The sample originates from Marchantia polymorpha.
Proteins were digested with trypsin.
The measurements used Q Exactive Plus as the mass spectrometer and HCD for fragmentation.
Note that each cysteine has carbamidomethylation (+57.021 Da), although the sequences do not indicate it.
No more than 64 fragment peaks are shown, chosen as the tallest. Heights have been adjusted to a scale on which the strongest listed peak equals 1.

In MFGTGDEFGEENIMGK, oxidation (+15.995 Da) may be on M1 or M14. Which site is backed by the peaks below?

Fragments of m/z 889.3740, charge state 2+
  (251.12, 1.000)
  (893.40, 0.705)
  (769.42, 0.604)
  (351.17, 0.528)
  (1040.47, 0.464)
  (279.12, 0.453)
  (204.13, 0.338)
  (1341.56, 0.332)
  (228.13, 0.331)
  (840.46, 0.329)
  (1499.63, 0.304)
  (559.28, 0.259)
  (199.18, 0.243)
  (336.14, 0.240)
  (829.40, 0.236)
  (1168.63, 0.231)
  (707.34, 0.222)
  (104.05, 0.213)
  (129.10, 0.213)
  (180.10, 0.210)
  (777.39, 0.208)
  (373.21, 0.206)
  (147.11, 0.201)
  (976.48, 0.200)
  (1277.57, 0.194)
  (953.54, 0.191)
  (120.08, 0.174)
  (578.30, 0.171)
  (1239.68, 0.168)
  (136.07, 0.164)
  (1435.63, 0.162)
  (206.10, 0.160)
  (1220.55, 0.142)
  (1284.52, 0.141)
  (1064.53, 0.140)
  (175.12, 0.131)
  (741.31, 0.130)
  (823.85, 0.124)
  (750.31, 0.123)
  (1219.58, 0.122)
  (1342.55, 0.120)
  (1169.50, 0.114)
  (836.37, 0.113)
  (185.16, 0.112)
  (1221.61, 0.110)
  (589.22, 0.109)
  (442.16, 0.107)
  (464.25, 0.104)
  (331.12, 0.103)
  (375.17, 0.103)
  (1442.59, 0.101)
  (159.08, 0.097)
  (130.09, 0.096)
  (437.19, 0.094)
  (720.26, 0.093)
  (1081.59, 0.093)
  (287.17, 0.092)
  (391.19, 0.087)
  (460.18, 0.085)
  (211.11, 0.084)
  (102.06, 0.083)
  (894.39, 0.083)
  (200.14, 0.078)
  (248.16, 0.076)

A modification at M14 accounts for y3 at 351.17, y8 at 893.40 and y9 at 1040.47, whereas one at M1 does not. The position is M14, as in MFGTGDEFGEENIM(ox)GK.

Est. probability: 99%
Peaks accounted for:
m/z 102.06: imm E
m/z 104.05: imm M
m/z 120.08: imm F
m/z 129.10: y1-H2O
m/z 130.09: y1-NH3
m/z 147.11: y1
m/z 159.08: internal GT
m/z 200.14: internal NI-CO
m/z 204.13: y2
m/z 228.13: internal NI
m/z 251.12: a2
m/z 279.12: b2
m/z 287.17: y3-CH4SO
m/z 331.12: internal GTGD
m/z 336.14: b3
m/z 351.17: y3
m/z 375.17: internal NIM(ox)
m/z 437.19: b4
m/z 464.25: y4
m/z 578.30: y5
m/z 707.34: y6
m/z 720.26: b7-H2O
m/z 741.31: y14-H2O++
m/z 750.31: y14++
m/z 823.85: y15++
m/z 829.40: y8-CH4SO
m/z 836.37: y7
m/z 893.40: y8
m/z 976.48: y9-CH4SO
m/z 1040.47: y9
m/z 1169.50: y10
m/z 1277.57: y12-CH4SO
m/z 1284.52: y11
m/z 1341.56: y12
m/z 1435.63: y14-CH4SO
m/z 1442.59: y13
m/z 1499.63: y14